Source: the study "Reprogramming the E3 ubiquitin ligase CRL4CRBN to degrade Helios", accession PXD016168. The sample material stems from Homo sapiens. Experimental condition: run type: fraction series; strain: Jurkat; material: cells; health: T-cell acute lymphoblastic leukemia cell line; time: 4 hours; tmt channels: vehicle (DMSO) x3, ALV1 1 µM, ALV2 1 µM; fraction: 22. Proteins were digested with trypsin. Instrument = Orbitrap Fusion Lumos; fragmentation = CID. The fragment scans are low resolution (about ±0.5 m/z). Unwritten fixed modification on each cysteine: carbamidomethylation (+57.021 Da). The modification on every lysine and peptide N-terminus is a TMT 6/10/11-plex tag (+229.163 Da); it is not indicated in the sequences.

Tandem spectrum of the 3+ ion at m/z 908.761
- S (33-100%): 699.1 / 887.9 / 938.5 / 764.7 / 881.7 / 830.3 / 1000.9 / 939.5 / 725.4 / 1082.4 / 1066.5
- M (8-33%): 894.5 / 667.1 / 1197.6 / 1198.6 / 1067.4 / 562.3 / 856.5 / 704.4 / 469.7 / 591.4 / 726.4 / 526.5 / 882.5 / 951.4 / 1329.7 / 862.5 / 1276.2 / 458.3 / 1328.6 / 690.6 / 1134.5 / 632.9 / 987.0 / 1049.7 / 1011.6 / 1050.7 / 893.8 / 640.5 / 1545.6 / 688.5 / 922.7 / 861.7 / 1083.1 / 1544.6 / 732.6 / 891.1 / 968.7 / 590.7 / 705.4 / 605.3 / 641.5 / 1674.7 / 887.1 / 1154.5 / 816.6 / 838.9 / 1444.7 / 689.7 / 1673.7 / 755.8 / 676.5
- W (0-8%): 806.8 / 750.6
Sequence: LDM(+15.99)VPHLETDMMQGGVYGSGGER
Probability: 0.99
Elemental formula: C111[13C]4H183N30[15N]O39S3; Calculated mass: 2723.2556 Da; Matched intensity: 57%; Cleavages seen: 14 of 22; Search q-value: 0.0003; Observed mass: 2723.261 Da; Order not shown by the fragments: L1-D2, P5-L7, T9-D10, G18-S19, G20-R23
Fragment annotation: 562.3 y6; 725.4 y7; 938.5 y10; 1066.5 y11; 1197.6 y12; 1328.6 y13; 1544.6 y15; 1673.7 y16; 458.3 b2; 605.3 b3; 704.4 b4; 526.5 b7(2+); 699.1 b10(2+); 764.7 b11(2+); 830.3 b12(2+); 922.7 b14(2+); 951.4 b15(2+); 1000.9 b16(2+); 1082.4 b17(2+); 1154.5 b19(2+); 750.6 y21-H2O(3+); 469.7 y10(2+) or b6(2+); 893.8 y17(2+) or b13(2+); 705.4 b4+i; 726.4 y7+i; 939.5 y10+i; 1067.4 y11+i; 1545.6 y15+i; 1674.7 y16+i